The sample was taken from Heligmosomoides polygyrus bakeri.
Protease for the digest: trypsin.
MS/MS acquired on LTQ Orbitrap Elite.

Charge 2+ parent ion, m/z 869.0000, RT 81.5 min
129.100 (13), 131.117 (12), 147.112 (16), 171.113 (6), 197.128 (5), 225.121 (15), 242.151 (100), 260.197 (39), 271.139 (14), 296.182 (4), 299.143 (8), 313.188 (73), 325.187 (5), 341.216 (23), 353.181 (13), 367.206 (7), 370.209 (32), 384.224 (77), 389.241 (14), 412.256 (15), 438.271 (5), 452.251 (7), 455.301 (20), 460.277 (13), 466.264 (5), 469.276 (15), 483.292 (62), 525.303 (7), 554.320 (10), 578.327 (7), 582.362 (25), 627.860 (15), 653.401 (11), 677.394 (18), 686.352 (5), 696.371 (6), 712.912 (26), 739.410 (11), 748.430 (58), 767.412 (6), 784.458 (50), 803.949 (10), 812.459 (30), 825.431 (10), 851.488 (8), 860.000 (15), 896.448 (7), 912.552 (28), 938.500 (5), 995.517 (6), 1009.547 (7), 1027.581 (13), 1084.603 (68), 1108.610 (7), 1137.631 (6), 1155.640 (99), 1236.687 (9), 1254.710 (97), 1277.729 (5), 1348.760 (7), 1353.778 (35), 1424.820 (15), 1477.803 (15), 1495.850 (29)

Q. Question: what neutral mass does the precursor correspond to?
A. By the relation M = (m/z − 1.00728) × 2, M is 1735.985 Da.

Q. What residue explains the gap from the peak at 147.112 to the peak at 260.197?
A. Spacing 113.085 -> leucine or isoleucine (L/I), residue mass 113.084.

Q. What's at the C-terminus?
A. The residue is lysine (K).

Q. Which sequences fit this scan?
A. IQAAVVAGN[Deamidated]KPNLAELK, probability 99%

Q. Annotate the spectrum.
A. 147.112 is y1 +K, 260.197 is y2 +L, 389.241 is y3 +E, 460.277 is y4 +A, 784.458 is y7 +PNL, 912.552 is y8 +K, 1027.581 is y9 +N[Deamidated], 1084.603 is y10 +G, 1155.640 is y11 +A, 578.327 is y11^2, 1254.710 is y12 +V, 627.860 is y12^2, 1353.778 is y13 +V, 677.394 is y13^2, 1424.820 is y14 +A, 712.912 is y14^2, 1495.850 is y15 +A, 748.430 is y15^2, 812.459 is y16^2 +Q, 242.151 is b2 +IQ, 313.188 is b3 +A, 384.224 is b4 +A, 483.292 is b5 +V, 582.362 is b6 +V, 653.401 is b7 +A, 1277.729 is b13, 1348.760 is b14 +A, 1477.803 is b15 +E, 739.410 is b15^2, 1137.631 is y11-18, 803.949 is y16-17^2, 225.121 is b2-17, 466.264 is b5-17, 455.301 is a5, 860.000 is prec-18^2, 171.113 is int(AV), 271.139 is int(QAA), 325.187 is int(PNL), 370.209 is int(QAAV)

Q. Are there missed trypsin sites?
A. No missed sites.